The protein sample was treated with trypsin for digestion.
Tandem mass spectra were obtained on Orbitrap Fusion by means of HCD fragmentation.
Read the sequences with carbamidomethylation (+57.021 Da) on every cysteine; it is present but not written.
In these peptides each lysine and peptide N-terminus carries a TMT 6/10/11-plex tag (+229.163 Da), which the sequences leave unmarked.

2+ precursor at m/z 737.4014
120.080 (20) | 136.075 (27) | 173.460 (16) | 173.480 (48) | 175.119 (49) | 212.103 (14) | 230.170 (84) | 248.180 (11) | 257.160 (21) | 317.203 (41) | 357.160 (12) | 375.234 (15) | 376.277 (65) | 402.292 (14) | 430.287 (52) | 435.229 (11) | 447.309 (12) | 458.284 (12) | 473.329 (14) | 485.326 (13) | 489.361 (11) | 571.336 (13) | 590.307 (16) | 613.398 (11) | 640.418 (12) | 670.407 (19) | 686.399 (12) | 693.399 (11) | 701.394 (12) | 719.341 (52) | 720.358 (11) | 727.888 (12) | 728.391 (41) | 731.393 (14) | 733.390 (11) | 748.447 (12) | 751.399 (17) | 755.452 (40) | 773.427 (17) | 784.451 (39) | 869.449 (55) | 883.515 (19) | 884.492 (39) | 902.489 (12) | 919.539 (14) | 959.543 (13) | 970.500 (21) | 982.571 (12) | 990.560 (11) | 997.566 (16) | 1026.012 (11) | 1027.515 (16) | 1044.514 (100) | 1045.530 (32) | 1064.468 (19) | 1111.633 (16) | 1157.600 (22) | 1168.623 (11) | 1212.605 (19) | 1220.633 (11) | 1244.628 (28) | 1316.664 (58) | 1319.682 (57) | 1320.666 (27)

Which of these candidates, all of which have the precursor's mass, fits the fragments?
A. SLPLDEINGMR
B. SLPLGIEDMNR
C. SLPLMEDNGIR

Option A, SLPLDEINGMR. b and y ions matched: 13 for A, 6 for B and 6 for C.

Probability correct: 99%
Interpreted peaks:
175.119  y1
230.170  whole tag
317.203  b1
402.292  a2
430.287  b2
590.307  y5
640.418  b4
719.341  y6
728.391  parent-H2O++
755.452  b5
884.492  b6
997.566  b7
1044.514  y9
1111.633  b8
1157.600  y10
1168.623  b9